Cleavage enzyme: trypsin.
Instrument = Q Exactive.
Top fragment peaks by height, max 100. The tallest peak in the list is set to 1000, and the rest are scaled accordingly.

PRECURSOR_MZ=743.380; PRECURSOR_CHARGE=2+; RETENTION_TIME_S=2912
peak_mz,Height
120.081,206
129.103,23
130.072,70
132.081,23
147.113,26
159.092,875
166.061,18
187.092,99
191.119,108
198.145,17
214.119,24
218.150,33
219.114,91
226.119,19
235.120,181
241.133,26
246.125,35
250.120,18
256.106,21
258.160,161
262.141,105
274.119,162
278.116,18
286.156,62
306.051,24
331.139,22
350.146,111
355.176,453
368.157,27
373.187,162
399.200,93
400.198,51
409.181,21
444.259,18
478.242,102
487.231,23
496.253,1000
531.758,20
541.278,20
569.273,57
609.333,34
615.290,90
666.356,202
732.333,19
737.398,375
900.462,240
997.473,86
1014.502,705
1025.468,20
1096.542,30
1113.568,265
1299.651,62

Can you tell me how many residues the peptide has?
13 residues.

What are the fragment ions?
147.113	y1 +K
262.141	y2 +D
399.200	y3 +H
496.253	y4 +P
609.333	y5 +L
666.356	y6 +G
737.398	y7 +A
900.462	y8 +Y
1014.502	y9 +N
1113.568	y10 +V
1299.651	y11 +W
373.187	b3 +VSW
129.103	y1-H2O
478.242	y4-H2O
997.473	y9-NH3
1096.542	y10-NH3
355.176	b3-H2O
569.273	b5-NH3
732.333	b6-NH3
214.119	VN internal
235.120	PH internal
246.125	SW-CO internal
250.120	NY-CO internal
258.160	WV-CO internal
274.119	SW internal
278.116	NY internal
286.156	WV internal
350.146	PHD internal
400.198	WVN internal
487.231	SWVN internal
159.092	immonium W

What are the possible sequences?
VSWVNYAGLPHDK
Match confidence: very strong
Other contenders: nothing close

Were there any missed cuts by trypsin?
No, none.